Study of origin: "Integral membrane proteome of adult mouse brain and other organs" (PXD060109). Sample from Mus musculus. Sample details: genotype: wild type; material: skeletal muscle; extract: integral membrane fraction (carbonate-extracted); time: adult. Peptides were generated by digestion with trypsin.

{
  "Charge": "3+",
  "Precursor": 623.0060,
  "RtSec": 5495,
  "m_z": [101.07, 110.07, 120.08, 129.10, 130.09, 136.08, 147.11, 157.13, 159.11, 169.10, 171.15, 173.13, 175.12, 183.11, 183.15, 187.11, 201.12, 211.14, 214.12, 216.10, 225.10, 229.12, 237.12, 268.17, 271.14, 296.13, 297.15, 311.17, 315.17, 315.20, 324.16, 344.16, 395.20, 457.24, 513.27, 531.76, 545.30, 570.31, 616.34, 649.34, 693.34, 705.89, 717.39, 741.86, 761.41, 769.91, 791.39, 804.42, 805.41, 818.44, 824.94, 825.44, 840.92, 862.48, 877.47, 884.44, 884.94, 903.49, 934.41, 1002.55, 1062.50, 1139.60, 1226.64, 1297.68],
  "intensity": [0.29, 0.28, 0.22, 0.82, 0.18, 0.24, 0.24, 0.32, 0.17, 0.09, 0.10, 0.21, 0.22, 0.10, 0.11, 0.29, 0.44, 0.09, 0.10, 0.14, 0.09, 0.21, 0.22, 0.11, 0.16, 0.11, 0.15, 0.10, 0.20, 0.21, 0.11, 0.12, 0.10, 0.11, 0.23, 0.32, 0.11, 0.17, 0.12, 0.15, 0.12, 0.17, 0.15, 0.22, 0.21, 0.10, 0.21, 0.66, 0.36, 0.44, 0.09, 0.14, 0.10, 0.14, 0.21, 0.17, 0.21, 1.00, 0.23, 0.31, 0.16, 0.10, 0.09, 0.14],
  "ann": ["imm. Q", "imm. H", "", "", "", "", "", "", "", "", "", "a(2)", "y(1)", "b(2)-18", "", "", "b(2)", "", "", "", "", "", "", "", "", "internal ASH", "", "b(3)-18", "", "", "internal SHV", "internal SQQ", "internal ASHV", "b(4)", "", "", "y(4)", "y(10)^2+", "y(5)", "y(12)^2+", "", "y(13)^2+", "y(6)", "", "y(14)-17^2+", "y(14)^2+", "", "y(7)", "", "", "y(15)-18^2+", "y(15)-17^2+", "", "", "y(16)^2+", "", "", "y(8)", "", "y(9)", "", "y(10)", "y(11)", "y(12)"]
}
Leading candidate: LSQQIASHVVSTAT[+27.9949]QLR
ID confidence: high
Competing matches: none in contention
Calculated monoisotopic mass: 1865.9959 Da; Mass error: +0.1 ppm; Protein match: Reticulon-2 (Rtn2, O70622); Location: 358-374; Taxon: Mus musculus